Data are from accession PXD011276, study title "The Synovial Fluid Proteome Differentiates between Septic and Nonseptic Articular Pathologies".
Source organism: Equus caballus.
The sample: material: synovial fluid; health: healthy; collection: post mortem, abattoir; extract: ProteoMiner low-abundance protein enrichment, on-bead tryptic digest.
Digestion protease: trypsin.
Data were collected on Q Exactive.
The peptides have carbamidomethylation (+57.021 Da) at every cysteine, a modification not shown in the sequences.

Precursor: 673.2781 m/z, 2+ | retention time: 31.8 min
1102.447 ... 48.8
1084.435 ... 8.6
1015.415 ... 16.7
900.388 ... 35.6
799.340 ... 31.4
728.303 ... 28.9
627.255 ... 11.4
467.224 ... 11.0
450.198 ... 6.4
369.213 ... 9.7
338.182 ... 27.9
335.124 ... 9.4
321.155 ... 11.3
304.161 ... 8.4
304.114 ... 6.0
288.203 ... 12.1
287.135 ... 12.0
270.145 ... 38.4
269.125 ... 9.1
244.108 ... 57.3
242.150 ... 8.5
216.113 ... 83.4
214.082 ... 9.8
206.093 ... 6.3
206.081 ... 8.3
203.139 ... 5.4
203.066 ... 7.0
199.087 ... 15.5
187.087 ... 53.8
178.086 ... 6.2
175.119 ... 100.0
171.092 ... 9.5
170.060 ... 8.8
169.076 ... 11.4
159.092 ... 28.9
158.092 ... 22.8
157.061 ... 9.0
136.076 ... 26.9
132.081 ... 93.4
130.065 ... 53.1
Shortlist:
  GWSDTATCYER, probability 99%
PTMs: only the fixed ones
Monoisotopic mass: 1344.5405 Da
Precursor mass error: +0.9 ppm
Share of listed intensity explained: 57%
Cleavages seen: 9 of 10
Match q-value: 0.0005
Observed mass: 1344.542 Da
Termini: one end was not made by the enzyme
Order taken from the database: G1-W2
Assigned peaks:
1102.447 ... 48.8 = y9
1084.435 ... 8.6 = y9-H2O
1015.415 ... 16.7 = y8
900.388 ... 35.6 = y7
799.340 ... 31.4 = y6
728.303 ... 28.9 = y5
627.255 ... 11.4 = y4
467.224 ... 11.0 = y3
450.198 ... 6.4 = y3-NH3
369.213 ... 9.7 = ?
338.182 ... 27.9 = ?
335.124 ... 9.4 = ?
321.155 ... 11.3 = ?
304.161 ... 8.4 = y2
304.114 ... 6.0 = int. SDT
288.203 ... 12.1 = ?
287.135 ... 12.0 = y2-NH3
270.145 ... 38.4 = ?
269.125 ... 9.1 = ?
244.108 ... 57.3 = b2
242.150 ... 8.5 = ?
216.113 ... 83.4 = a2
214.082 ... 9.8 = ?
206.093 ... 6.3 = ?
206.081 ... 8.3 = ?
203.139 ... 5.4 = ?
203.066 ... 7.0 = int. SD
199.087 ... 15.5 = ?
187.087 ... 53.8 = ?
178.086 ... 6.2 = ?
175.119 ... 100.0 = y1
171.092 ... 9.5 = ?
170.060 ... 8.8 = ?
169.076 ... 11.4 = ?
159.092 ... 28.9 = imm W
158.092 ... 22.8 = y1-NH3
157.061 ... 9.0 = ?
136.076 ... 26.9 = imm Y
132.081 ... 93.4 = ?
130.065 ... 53.1 = ?